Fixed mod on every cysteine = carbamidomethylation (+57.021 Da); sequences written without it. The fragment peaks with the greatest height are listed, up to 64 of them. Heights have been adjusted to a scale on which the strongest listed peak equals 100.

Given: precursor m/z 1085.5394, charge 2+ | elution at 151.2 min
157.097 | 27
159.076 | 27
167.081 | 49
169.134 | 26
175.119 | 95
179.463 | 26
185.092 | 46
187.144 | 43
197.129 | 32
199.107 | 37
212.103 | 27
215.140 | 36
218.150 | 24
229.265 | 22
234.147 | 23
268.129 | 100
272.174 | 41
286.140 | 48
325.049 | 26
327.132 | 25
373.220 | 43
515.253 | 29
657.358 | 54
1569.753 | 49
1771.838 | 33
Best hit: PSTITTGNTCANFLAFTPTR [probable, 90%]
Mods: only the fixed ones; Elemental formula: C94H148N26O31S; Calculated monoisotopic mass: 2169.0525 Da; Error: +5.4 ppm; Intensity explained: 67%; Backbone bonds with an ion: 6 of 19; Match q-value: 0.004; Specificity: one end was not made by the enzyme
Assignments:
157.10  a2+
159.08  TG internal
167.08  b2-H2O+
175.12  y1+
185.09  b2+
187.14  TI-CO internal
197.13  TI-H2O internal
199.11  TP internal
215.14  TI internal
268.13  b3-H2O+
286.14  b3+
373.22  y3+
1569.75  y14+
1771.84  y16+

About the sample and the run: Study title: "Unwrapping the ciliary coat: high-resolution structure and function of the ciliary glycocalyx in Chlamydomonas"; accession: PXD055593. The sample was taken from Chlamydomonas reinhardtii. Experimental condition: strain: M32; genotype: wild type; material: isolated cilia. Digest: trypsin. Precursors were fragmented using HCD; instrument: Q Exactive HF.